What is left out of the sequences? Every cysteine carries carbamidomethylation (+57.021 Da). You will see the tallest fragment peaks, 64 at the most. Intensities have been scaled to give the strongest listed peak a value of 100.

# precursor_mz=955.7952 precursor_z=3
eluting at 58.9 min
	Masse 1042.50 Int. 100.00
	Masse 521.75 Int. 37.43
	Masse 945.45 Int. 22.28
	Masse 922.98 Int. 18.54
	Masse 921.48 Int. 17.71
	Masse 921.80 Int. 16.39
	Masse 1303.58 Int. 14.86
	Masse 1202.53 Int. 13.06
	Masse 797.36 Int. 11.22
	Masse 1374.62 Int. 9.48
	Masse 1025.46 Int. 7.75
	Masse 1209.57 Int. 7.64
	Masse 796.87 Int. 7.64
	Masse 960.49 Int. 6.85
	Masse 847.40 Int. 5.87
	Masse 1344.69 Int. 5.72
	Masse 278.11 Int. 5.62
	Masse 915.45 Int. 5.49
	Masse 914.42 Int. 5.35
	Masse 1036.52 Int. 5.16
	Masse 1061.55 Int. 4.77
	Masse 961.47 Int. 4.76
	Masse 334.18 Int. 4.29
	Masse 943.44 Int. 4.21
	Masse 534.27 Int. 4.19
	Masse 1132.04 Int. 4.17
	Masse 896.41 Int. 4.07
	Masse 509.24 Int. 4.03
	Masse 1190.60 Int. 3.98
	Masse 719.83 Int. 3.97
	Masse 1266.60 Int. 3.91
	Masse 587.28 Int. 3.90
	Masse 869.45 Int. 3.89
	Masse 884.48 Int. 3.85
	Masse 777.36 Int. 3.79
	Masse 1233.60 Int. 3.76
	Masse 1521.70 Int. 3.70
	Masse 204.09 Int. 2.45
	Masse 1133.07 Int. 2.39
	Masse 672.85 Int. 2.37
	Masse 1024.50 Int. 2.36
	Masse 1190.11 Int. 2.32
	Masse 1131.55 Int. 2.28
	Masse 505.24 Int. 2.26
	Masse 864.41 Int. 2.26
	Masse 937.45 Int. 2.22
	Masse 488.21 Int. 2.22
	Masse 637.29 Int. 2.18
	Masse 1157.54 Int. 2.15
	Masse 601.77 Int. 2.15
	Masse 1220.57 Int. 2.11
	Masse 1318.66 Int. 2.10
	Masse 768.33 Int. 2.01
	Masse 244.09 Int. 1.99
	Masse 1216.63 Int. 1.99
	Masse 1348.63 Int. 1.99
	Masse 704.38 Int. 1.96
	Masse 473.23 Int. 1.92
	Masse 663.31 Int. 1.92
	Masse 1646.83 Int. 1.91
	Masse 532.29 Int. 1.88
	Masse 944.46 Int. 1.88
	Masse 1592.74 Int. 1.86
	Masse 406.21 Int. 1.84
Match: AVYNGVDQLKQQFATCPPANEQMQK
Confidence: 99%
Modified residues: only the fixed ones
Calculated monoisotopic mass: 2864.3585 Da
Precursor error: +1.8 ppm
Share of listed intensity explained: 68%
Backbone bonds with an ion: 17 of 24
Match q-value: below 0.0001
From protein: Eukaryotic translation initiation factor 3 subunit M (100114669, A0A7M7LIV1)
Position in protein: 141-165
Observed mass: 2864.364 Da
Order not shown by the fragments: A1-Y3, D7-Q8, K10-Q11, P18-A19, M23-K25
What each peak is: y3 at 406.21, y4 at 534.27, y5 at 663.31, y6 at 777.36, y8 at 945.45, y8(2+) at 473.23, y9 at 1042.50, y9(2+) at 521.75, y10 at 1202.53, y10(2+) at 601.77, y11 at 1303.58, y12 at 1374.62, y13 at 1521.70, y19(2+) at 1131.55, y21(2+) at 1209.57, y22(2+) at 1266.60, b3 at 334.18, b5 at 505.24, b8 at 847.40, b9 at 960.49, b11 at 1216.63, b12 at 1344.69, b12(2+) at 672.85, y9-H2O at 1024.50, y9-NH3 at 1025.46, y16-H2O(2+) at 944.46, b5-NH3 at 488.21, b6-NH3 at 587.28, b9-NH3 at 943.44, b15-NH3 at 1646.83, b19-NH3(2+) at 1036.52, b21-H2O(2+) at 1157.54, int. DQ at 244.09, int. YN at 278.11, int. PPANE at 509.24, int. KQQF at 532.29, int. PPANEQ at 637.29

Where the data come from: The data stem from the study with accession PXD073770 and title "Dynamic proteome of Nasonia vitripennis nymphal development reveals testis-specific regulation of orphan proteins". Taxon: Nasonia vitripennis. Proteins were digested with trypsin. Mass spectrometer: Q Exactive HF.